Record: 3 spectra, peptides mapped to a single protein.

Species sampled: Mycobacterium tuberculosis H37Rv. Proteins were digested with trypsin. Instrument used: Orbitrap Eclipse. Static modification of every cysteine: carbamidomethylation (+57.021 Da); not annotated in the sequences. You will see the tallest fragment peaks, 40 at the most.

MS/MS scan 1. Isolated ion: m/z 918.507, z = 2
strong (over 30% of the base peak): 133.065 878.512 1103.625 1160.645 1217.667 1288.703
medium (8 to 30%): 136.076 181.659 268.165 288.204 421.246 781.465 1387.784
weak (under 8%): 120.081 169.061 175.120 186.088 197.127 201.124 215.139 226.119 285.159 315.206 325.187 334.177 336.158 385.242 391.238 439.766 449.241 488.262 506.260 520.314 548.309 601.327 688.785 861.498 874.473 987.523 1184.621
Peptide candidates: {"LTAYVAGGPQPPPVAELR": 0.99}
What each peak is:
878.512,y8
1217.667,y12
1288.703,y13
1103.625,y10
1160.645,y11
268.165,b3-H2O
1387.784,y14
421.246,a4
136.076,imm(Y)
781.465,y7
288.204,y2
175.120,y1
449.241,b4
226.119,int(PQ)
336.158,int(TAY)
197.127,b2-H2O
186.088,int(AGG)
215.139,b2
520.314,a5
334.177,int(AYV)
548.309,b5

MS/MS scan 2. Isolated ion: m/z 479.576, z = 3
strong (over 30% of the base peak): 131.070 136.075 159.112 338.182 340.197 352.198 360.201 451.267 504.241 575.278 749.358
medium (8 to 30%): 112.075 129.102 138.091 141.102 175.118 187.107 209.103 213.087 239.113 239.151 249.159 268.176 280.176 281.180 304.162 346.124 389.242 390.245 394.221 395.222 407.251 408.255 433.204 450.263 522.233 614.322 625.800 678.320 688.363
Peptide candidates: {"AHPSEVGALAAEER": 0.99}
What each peak is:
575.278,y5
504.241,y4
749.358,b8
678.320,b7
175.118,y1
304.162,y2
433.204,y3
688.363,y6
209.103,b2
522.233,b5

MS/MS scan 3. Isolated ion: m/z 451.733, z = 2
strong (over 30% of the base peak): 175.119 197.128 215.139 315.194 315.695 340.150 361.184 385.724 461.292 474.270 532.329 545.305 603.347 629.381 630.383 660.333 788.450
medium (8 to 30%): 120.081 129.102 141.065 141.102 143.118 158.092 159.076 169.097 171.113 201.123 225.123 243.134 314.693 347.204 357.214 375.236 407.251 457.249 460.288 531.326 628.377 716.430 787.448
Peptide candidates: {"ELDALADR": 0.99}
What each peak is:
660.333,y6
175.119,y1
361.184,y3
215.139,a2
545.305,y5
474.270,y4
340.150,b3-H2O
225.123,b2-H2O
158.092,y1-NH3
243.134,b2
Likely co-fragmented peptide: IGTPALATR, 2+, precursor 450.27. Ions: b2 171.113, y3 347.204, y4 460.288, y5 531.326, y6 628.377

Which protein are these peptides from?
Peptide synthetase MbtF (Peptide synthase) (mbtF, O05819).

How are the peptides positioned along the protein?
AHPSEVGALAAEER (109-122), ELDALADR (501-508), LTAYVAGGPQPPPVAELR (897-914).

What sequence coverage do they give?
40 of its 1461 residues (3%).